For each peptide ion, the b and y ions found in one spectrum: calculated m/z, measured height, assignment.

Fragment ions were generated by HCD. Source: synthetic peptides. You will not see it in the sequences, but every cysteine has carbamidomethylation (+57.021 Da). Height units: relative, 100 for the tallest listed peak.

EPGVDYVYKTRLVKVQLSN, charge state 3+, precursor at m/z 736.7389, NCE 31
133.06 55 y_1
220.09 60 y_2
227.10 13 b_2
284.12 7 b_3
333.18 18 y_3
383.19 4 b_4
461.24 25 y_4
560.30 7 y_5
579.35 13 y_10^2
643.40 18 y_11^2
688.40 29 y_6
724.93 53 y_12^2
774.47 36 y_13^2
787.47 4 y_7
856.00 53 y_14^2
874.49 7 b_15^2
900.55 5 y_8
913.51 100 y_15^2
963.05 7 y_16^2
991.56 31 y_17^2
1157.70 5 y_10
1448.86 2 y_12

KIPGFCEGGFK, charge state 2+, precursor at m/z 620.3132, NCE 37
147.11 18 y_1
242.19 18 b_2
294.18 9 y_2
351.20 9 y_3
408.22 38 y_4
499.72 71 y_9^2
537.27 24 y_5
697.30 32 y_6
844.37 24 y_7
901.39 68 y_8
998.44 100 y_9

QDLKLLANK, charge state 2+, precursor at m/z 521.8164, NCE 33
147.11 86 y_1
243.14 8 b_4^2
244.09 50 b_2
261.16 69 y_2
332.19 67 y_3
343.73 15 y_6^2
357.18 22 b_3
400.27 29 y_7^2
445.28 69 y_4
448.76 12 b_8^2
457.79 9 y_8^2
485.27 6 b_4
558.36 100 y_5
598.36 10 b_5
686.46 50 y_6
711.44 7 b_6
782.48 10 b_7
799.54 42 y_7
896.52 12 b_8
914.57 18 y_8